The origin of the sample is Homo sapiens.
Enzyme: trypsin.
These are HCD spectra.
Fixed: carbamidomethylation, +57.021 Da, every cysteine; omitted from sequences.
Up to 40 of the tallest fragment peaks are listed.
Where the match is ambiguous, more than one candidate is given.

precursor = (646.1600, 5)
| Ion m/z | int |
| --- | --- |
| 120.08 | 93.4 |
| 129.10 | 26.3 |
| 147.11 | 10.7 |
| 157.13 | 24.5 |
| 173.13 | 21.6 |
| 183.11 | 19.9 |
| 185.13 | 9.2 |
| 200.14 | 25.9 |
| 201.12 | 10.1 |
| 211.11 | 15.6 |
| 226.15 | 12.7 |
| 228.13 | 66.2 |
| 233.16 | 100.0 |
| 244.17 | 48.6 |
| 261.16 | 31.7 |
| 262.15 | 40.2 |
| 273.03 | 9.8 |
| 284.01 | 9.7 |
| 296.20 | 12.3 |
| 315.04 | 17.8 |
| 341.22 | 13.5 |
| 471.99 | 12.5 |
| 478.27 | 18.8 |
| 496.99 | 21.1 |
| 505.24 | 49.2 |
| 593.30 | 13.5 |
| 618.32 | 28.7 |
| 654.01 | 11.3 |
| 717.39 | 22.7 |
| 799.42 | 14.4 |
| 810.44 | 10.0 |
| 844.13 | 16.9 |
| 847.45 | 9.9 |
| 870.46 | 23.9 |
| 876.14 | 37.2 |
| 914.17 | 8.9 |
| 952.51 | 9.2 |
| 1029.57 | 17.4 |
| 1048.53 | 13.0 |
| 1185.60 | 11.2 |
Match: FILNLPTFSVRIIDKNGIHDLDNISFPK
Conf.: 90%
Runners-up: none found
Modifications: none
Mass error: +2.7 ppm
Intensity explained: 61%
Protein: Proteasome subunit beta type-2 (PSMB2, P49721)
Measured neutral mass: 3225.764 Da
Labelled peaks: immonium F = 120.08 | y1-H2O = 129.10 | y1 = 147.11 | internal-IS-CO = 173.13 | internal-IS-H2O = 183.11 | internal-LN-CO = 200.14 | internal-IS = 201.12 | y2-H2O = 226.15 | internal-LN = 228.13 | a2 = 233.16 | y2 = 244.17 | b2 = 261.16 | internal-ILN = 341.22 | y4 = 478.27 | y10²⁺ = 593.30 | y14²⁺ = 799.42 | y23³⁺ = 876.14 | y9 = 1048.53 | y10 = 1185.60